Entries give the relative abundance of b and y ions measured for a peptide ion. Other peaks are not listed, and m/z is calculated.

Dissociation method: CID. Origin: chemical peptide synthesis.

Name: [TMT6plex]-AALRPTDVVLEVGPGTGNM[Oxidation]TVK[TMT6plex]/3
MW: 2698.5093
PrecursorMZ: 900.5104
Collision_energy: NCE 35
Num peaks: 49
372.244 2 b(2)
376.276 27 y(1)
475.344 6 y(2)
477.782 20 b(7)²⁺
527.316 3 b(8)²⁺
575.310 36 y(9)²⁺
576.392 25 y(3)
576.851 8 b(9)²⁺
603.821 41 y(10)²⁺
633.393 23 b(10)²⁺
641.430 3 b(4)
653.355 8 y(11)²⁺
697.914 100 b(11)²⁺
717.877 2 y(12)²⁺
723.427 8 y(4)
738.482 3 b(5)
747.448 77 b(12)²⁺
774.419 3 y(13)²⁺
775.959 84 b(13)²⁺
824.485 8 b(14)²⁺
837.470 11 y(5)
839.530 6 b(6)
852.996 17 b(15)²⁺
873.487 61 y(15)²⁺
894.492 3 y(6)
903.520 3 b(16)²⁺
931.001 3 y(16)²⁺
932.031 5 b(17)²⁺
954.557 5 b(7)
989.052 8 b(18)²⁺
995.539 3 y(7)
1052.561 5 y(8)
1053.625 5 b(8)
1062.570 9 b(19)²⁺
1108.101 3 y(19)²⁺
1113.094 5 b(20)²⁺
1149.614 22 y(9)
1152.694 6 b(9)
1162.628 12 b(21)²⁺
1200.162 5 y(21)²⁺
1206.635 30 y(10)
1265.778 6 b(10)
1305.703 8 y(11)
1394.820 9 b(11)
1434.746 3 y(12)
1493.889 20 b(12)
1550.910 22 b(13)
1646.898 3 y(14)
1745.967 2 y(15)

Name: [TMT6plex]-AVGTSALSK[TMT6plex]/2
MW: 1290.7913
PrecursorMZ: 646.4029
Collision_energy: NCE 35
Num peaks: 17
301.207 53 b(1)
376.276 39 y(1)
400.276 45 b(2)
418.258 2 y(6)²⁺
446.769 2 y(7)²⁺
457.297 21 b(3)
463.308 44 y(2)
496.303 2 y(8)²⁺
558.345 31 b(4)
576.392 33 y(3)
716.414 35 b(6)
734.461 36 y(5)
829.498 36 b(7)
835.509 23 y(6)
892.530 100 y(7)
916.530 17 b(8)
991.599 55 y(8)

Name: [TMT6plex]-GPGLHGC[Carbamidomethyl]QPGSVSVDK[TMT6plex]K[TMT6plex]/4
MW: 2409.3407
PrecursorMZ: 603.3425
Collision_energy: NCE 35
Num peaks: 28
346.208 9 b(5)²⁺
367.270 17 y(2)²⁺
374.719 7 b(6)²⁺
376.276 2 y(1)
424.784 2 y(3)²⁺
441.266 6 b(3)
454.734 9 b(7)²⁺
458.950 7 y(9)³⁺
474.318 3 y(4)²⁺
517.834 9 y(5)²⁺
554.350 13 b(4)
567.290 6 b(9)²⁺
573.987 1 y(12)³⁺
610.884 3 y(7)²⁺
619.673 5 y(13)³⁺
639.317 12 b(11)²⁺
679.031 3 b(16)³⁺
687.922 100 y(9)²⁺
691.409 8 b(5)
732.367 1 b(13)²⁺
733.534 4 y(2)
748.430 1 b(6)
751.951 10 y(10)²⁺
831.966 3 y(11)²⁺
839.414 5 b(15)²⁺
860.477 16 y(12)²⁺
908.461 1 b(7)
1036.520 2 b(8)

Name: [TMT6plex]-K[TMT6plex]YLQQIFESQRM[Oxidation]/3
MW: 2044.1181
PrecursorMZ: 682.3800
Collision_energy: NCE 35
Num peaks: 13
432.291 20 b(3)²⁺
496.321 40 b(4)²⁺
537.245 10 y(4)
560.350 100 b(5)²⁺
616.892 50 b(6)²⁺
666.288 70 y(5)
690.426 20 b(7)²⁺
750.491 10 b(2)
754.948 50 b(8)²⁺
813.356 30 y(6)
862.493 20 b(10)²⁺
863.576 10 b(3)
940.543 10 b(11)²⁺

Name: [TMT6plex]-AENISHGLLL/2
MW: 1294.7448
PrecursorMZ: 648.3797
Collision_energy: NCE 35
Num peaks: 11
430.250 1 b(2)
441.238 9 b(6)²⁺
469.748 68 b(7)²⁺
526.290 100 b(8)²⁺
544.293 2 b(3)
552.350 3 y(5)
582.832 92 b(9)²⁺
657.377 4 b(4)
744.409 10 b(5)
881.468 6 b(6)
938.489 1 b(7)

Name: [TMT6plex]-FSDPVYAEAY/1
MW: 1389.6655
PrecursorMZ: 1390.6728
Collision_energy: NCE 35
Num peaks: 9
464.271 4 b(2)
579.298 100 b(3)
676.350 4 b(4)
775.419 23 b(5)
812.383 4 y(7)
938.482 35 b(6)
1009.519 33 b(7)
1138.562 64 b(8)
1209.599 56 b(9)

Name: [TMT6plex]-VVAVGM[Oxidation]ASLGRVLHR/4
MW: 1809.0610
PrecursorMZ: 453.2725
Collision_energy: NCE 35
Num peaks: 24
156.593 1 y(2)²⁺
175.119 3 y(1)
312.178 2 y(2)
313.195 1 y(8)³⁺
336.874 3 y(9)³⁺
340.719 1 y(5)²⁺
369.230 11 y(6)²⁺
385.885 24 y(10)³⁺
404.893 87 y(11)³⁺
425.262 4 y(3)
425.772 17 y(7)²⁺
428.307 9 b(2)
469.288 48 y(8)²⁺
494.617 2 y(14)³⁺
499.344 63 b(3)
504.807 66 y(9)²⁺
524.330 2 y(4)
545.990 12 b(14)³⁺
578.324 47 y(10)²⁺
598.413 36 b(4)
606.835 100 y(11)²⁺
655.434 15 b(5)
656.369 14 y(12)²⁺
693.410 2 b(12)²⁺

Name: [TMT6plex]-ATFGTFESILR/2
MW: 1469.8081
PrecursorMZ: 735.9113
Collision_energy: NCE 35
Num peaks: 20
288.203 7 y(2)
301.207 42 b(1)
401.287 8 y(3)
402.255 35 b(2)
488.319 93 y(4)
549.323 30 b(3)
585.811 6 y(10)²⁺
606.345 27 b(4)
617.362 14 y(5)
707.393 82 b(5)
764.430 21 y(6)
854.461 37 b(6)
865.478 17 y(7)
922.499 72 y(8)
983.504 100 b(7)
1069.568 65 y(9)
1070.536 87 b(8)
1170.615 87 y(10)
1183.620 42 b(9)
1296.704 58 b(10)

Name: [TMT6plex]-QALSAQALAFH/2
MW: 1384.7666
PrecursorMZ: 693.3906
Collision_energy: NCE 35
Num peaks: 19
303.145 27 y(2)
358.229 8 b(1)
374.182 17 y(3)
429.266 8 b(2)
487.266 9 y(4)
514.780 1 y(10)²⁺
542.350 51 b(3)
558.303 7 y(5)
629.382 15 b(4)
700.419 5 b(5)
757.399 2 y(7)
828.478 23 b(6)
844.431 6 y(8)
899.515 46 b(7)
957.515 4 y(9)
1012.599 53 b(8)
1028.552 6 y(10)
1083.636 100 b(9)
1230.704 86 b(10)

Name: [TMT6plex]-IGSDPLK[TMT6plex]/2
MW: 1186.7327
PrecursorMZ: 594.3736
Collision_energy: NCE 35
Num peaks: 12
343.254 9 b(1)
376.276 15 y(1)
400.276 3 b(2)
487.308 4 b(3)
489.360 2 y(2)
586.413 100 y(3)
602.335 70 b(4)
699.387 2 b(5)
701.440 3 y(4)
788.472 2 y(5)
812.472 6 b(6)
845.493 10 y(6)

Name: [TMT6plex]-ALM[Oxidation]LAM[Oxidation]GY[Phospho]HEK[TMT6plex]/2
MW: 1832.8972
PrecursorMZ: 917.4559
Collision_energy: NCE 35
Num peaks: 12
376.276 3 y(1)
414.291 1 b(2)
505.318 1 y(2)
561.327 1 b(3)
674.411 2 b(4)
745.448 2 b(5)
885.407 100 y(4)
892.483 1 b(6)
942.428 2 y(5)
1089.464 1 y(6)
1160.501 2 y(7)
1458.636 2 b(10)